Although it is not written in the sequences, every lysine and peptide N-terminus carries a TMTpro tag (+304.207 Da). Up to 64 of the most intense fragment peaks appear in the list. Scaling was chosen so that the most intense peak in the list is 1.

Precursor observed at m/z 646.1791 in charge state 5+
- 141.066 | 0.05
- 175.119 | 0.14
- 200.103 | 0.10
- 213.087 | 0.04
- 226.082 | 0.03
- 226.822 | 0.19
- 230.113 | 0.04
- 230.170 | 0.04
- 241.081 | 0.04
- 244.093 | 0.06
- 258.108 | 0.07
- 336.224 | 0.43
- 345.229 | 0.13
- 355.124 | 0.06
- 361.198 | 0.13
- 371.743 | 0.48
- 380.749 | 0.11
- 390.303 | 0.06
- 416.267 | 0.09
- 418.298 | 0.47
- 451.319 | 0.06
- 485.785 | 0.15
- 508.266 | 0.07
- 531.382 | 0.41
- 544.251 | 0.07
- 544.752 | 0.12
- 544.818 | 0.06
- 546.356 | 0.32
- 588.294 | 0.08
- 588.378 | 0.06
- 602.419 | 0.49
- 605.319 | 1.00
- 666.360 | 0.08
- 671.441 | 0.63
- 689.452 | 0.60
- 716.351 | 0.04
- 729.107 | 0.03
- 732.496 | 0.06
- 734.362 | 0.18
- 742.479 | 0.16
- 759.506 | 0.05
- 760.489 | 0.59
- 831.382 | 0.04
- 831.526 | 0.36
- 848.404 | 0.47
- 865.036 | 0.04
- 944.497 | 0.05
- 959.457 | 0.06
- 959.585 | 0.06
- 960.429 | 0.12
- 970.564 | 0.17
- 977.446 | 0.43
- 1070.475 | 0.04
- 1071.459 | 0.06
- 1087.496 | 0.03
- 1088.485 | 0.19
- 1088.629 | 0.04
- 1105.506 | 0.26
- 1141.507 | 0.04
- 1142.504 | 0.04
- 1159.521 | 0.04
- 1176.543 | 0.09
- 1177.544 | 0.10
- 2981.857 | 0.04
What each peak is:
451.319 → y1 +K
588.378 → y2 +H
970.564 → y6
485.785 → y6++
865.036 → y10++
418.298 → b1 +L
546.356 → b2 +Q
944.497 → b6
390.303 → a1
First choice: LQPDEGVDIQVLNKVPGLDHK
Assignment confidence: probable
Mods: only the fixed ones
Calculated mass: 3225.8543 Da
Share of listed intensity explained: 13%
Backbone bonds with an ion: 7 of 20
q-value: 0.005
Neutral mass: 3225.859 Da
Likely also present: LLASAAQENEPFWR (3+), giving y1 175.119, y2 361.198, y3 508.266, b2 531.382, b3 602.419, y4 605.319, b4 689.452, y5 734.362, b5 760.489, b6 831.526, y6 848.404, b7 959.585, y7 977.446, b8 1088.629, y8 1105.506, y9 1176.543

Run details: The protease here was trypsin. The instrument was Orbitrap Fusion Lumos.